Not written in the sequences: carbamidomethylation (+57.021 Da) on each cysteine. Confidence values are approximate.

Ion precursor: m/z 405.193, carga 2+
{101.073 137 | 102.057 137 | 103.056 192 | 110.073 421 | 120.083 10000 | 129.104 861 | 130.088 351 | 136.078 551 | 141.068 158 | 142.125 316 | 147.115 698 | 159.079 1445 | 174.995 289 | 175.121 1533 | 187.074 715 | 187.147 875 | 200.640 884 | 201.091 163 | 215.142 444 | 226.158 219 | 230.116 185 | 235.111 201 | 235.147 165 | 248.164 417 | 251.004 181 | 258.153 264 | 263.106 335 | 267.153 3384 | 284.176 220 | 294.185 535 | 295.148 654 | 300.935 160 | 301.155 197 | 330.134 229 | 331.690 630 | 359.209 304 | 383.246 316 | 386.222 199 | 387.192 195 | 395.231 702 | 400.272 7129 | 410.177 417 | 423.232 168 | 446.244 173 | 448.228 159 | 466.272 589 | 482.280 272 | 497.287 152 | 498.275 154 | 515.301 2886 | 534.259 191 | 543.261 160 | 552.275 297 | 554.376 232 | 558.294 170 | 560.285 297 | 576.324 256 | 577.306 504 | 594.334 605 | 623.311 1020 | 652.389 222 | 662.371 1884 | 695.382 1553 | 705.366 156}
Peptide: DAAEEFK
ID confidence: 99%
Molecular formula: C35H52N8O14
Explained intensity: 34%
Bonds covered: 5 of 6
Precursor neutral mass: 808.371 Da
Order not shown by the fragments: D1-A2
Marked peaks:
102.06: imm. E
120.08: imm. F
129.10: y1-H2O
130.09: y1-NH3
147.12: y1
159.08: a2
187.07: b2
230.12: a3
294.19: y2
330.13: int AEE
423.23: y3
534.26: y4-H2O
552.28: y4
623.31: y5

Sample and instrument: Experimental condition: material: bacterial cells; medium: meat simulation medium; time: exponential growth phase. Enzymatic digestion was performed using trypsin. For these measurements the instrument was Q Exactive HF-X and fragmentation was done by HCD.